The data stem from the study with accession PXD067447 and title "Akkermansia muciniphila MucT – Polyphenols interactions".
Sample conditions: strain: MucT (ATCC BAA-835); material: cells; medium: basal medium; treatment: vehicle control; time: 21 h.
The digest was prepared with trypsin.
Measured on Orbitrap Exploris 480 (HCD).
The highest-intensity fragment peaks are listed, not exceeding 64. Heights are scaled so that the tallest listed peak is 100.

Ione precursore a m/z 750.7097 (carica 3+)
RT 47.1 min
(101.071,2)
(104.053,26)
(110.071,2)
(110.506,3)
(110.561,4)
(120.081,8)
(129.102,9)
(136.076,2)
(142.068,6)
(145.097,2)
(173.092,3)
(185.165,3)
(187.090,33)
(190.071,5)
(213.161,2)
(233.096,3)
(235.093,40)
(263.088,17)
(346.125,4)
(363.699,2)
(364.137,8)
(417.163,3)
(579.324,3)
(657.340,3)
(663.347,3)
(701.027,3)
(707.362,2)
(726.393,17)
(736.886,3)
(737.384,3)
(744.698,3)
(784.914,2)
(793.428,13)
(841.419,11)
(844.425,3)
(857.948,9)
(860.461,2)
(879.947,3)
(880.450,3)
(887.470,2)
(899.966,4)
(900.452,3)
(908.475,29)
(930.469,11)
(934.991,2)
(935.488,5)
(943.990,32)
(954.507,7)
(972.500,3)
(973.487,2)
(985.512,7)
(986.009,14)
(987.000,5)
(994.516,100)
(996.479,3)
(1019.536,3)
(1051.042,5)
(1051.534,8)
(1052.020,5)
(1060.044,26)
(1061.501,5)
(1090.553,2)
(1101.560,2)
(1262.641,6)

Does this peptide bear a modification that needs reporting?
No, none to report.

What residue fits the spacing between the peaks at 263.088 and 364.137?
Gap 101.049: threonine (T), residue mass 101.048.

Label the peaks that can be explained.
imm Q = 101.071, imm M = 104.053, imm F = 120.081, y1-H2O = 129.102, internal-TA-CO = 145.097, internal-TA = 173.092, internal-MT = 233.096, a2 = 235.093, b2 = 263.088, b3-H2O = 346.125, y5 2+ = 363.699, b3 = 364.137, b4-H2O = 417.163, y4 = 579.324, y16 3+ = 663.347, y5 = 726.393, y11 2+ = 736.886, y11 2+ iso1 = 737.384, prec-H2O 3+ = 744.698, y12-NH3 2+ = 784.914, y12 2+ = 793.428, y6 = 841.419, y13 2+ = 857.948, y14-NH3 2+ = 899.966, y14 2+ = 908.475, y15-H2O 2+ = 934.991, y15-H2O 2+ iso1 = 935.488, y15 2+ = 943.990, y7 = 954.507, y16-H2O 2+ = 985.512, y16-NH3 2+ = 986.009, y16 2+ = 994.516, y17 2+ = 1060.044

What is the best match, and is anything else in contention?
MMTATEIRQSFLDFFREK
Posterior probability: 99%